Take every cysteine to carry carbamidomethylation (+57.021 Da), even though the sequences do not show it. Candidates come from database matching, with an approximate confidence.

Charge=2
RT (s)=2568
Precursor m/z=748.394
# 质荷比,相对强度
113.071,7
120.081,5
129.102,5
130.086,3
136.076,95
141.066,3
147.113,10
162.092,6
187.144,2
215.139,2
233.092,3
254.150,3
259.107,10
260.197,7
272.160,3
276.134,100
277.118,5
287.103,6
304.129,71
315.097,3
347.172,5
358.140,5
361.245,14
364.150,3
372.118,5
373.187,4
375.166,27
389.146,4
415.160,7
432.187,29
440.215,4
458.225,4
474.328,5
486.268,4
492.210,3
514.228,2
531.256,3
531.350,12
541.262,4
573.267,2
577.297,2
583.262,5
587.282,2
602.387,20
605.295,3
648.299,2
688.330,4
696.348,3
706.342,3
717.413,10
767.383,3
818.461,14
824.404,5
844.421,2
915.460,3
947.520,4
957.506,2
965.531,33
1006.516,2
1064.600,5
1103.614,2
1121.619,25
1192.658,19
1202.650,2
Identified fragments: y1 +K (147.113); y2 +L (260.197); y3 +T (361.245); y4 +L (474.328); y5 +G (531.350); y6 +A (602.387); y7 +D (717.413); y8 +T (818.461); y9 +F (965.531); y10 +V (1064.600); y11 +G (1121.619); y12 +A (1192.658); b1 +(+26)-N (141.066); b2 +Y (304.129); b3 +A (375.166); b4 +G (432.187); b5 +V (531.256); y1-H2O (129.102); y1-NH3 (130.086); y9-H2O (947.520); y11-H2O (1103.614); b2-NH3 (287.103); b3-NH3 (358.140); b4-NH3 (415.160); b5-NH3 (514.228); a1 (113.071); a2 (276.134); a3 (347.172); LT-CO internal (187.144); LT internal (215.139); GLT-H2O internal (254.150); GLT internal (272.160); FTD internal (364.150); imm. F (120.081); imm. Y (136.076)
Putative peptide: (+26)-NYAGVFTDAGLTLK
Confidence: tentative, 55%

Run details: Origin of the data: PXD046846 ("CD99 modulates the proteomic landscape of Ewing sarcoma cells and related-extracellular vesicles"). In terms of species, the sample is from Homo sapiens. Sample details: strain: TC-71; material: extracellular vesicles from cell culture medium; health: Ewing sarcoma; medium: IMDM with 10% vesicle-depleted fetal bovine serum; time: 24 h conditioning; extract: RIPA lysate, tryptic digest. Protein digestion was performed with trypsin. Data acquired on Q Exactive.